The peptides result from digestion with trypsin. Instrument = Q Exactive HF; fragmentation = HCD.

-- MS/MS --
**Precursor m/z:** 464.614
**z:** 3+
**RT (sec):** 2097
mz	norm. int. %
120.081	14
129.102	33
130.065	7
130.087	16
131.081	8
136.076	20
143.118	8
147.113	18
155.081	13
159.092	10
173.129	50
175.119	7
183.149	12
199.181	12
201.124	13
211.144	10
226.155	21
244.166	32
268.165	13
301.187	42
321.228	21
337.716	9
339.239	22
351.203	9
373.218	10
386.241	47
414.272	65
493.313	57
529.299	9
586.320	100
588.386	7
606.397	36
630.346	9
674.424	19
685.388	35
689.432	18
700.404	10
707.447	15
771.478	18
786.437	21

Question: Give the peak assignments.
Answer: 147.113 [y1], 244.166 [y2], 301.187 [y3], 414.272 [y4], 529.299 [y5], 586.320 [y6], 685.388 [y7], 786.437 [y8], 226.155 [b2], 339.239 [b3], 493.313 [b5], 606.397 [b6], 707.447 [b7], 129.102 [y1-18], 130.087 [y1-17], 321.228 [b3-18], 588.386 [b6-18], 689.432 [b7-18], 155.081 [PG internal], 173.129 [TV-28 internal], 183.149 [PL-28 internal], 201.124 [TV internal], 211.144 [PL internal], 268.165 [LPG internal]

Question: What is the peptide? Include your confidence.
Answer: KPLPGITVGDIGPK
Est. probability: 0.99

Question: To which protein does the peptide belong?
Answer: Peroxisomal acyl-coenzyme A oxidase 1 (Acox1, Q9R0H0), residues 216 to 229; number of other genes with the same peptide: 2.

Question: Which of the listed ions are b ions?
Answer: b2, b3, b5, b6 and b7.